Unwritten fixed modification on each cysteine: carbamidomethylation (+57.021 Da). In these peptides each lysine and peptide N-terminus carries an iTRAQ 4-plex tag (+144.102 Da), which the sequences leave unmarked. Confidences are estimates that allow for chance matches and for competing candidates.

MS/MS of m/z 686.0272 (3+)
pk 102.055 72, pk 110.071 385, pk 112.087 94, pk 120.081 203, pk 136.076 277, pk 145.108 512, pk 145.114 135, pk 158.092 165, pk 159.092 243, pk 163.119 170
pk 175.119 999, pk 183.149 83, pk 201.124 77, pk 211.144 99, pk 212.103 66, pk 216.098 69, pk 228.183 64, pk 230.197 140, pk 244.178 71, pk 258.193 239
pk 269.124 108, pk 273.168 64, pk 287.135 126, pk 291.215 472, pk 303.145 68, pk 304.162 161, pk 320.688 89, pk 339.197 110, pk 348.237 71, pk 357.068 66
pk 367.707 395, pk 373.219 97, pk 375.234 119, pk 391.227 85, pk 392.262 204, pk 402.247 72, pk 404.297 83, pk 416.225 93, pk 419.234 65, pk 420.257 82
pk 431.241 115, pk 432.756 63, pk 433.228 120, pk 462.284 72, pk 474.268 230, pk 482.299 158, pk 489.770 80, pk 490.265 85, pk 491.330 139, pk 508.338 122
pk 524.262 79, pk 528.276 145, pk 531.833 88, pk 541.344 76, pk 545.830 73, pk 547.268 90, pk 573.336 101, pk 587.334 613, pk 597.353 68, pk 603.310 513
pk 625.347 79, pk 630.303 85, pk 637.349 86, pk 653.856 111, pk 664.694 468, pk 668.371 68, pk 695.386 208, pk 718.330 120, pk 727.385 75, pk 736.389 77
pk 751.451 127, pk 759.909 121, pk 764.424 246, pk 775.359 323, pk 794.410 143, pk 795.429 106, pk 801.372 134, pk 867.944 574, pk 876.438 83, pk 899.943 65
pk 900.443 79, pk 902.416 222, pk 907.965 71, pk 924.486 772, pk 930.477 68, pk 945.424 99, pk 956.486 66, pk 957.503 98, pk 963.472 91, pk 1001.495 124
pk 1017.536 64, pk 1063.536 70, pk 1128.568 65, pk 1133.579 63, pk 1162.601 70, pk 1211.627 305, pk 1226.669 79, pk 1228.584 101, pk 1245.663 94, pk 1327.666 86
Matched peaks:
m/z 175.12: y1 +R
m/z 304.16: y2 +E
m/z 474.27: y4 +AV
m/z 603.31: y5 +E
m/z 718.33: y6 +D
m/z 899.94: y15++
m/z 258.19: b1 +L
m/z 462.28: b3 +FG
m/z 625.35: b4 +Y
m/z 391.23: b5++ +R
m/z 545.83: b8++ +PLV
m/z 727.39: b11++ +TM[+15.9949]D
m/z 158.09: y1-NH3
m/z 287.14: y2-NH3
m/z 801.37: y7-CH4SO
m/z 902.42: y8-CH4SO
m/z 1001.50: y9-CH4SO
m/z 1211.63: y11-CH4SO
m/z 867.94: y15-CH4SO++
m/z 764.42: b5-NH3
m/z 431.24: b6-NH3++
m/z 230.20: a1
m/z 597.35: a4
m/z 664.69: precursor-CH4SO+++
m/z 524.26: internal FGYR
m/z 102.06: immonium E
m/z 112.09: immonium R-NH3
m/z 120.08: immonium F
m/z 136.08: immonium Y
m/z 145.11: intact tag
m/z 900.44: y15++ 13C
Candidate: LFGYRPLVTM[+15.9949]DEAVER
Confidence: 99%
Other candidates: none in contention
Modifications: oxidation on M10; Molecular formula: C89[13C]3H146N23[15N]O27S; Precursor mass error: +0.8 ppm; Bonds covered: 10 of 15; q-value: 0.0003; Species: Mus musculus; Measured neutral mass: 2055.060 Da

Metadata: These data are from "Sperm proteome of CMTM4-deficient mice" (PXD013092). organism=Mus musculus. Conditions of this sample: material: sperm; itraq mix: Cmtm4 knockout and wild type. Enzyme: trypsin. Instrument of acquisition: Q Exactive.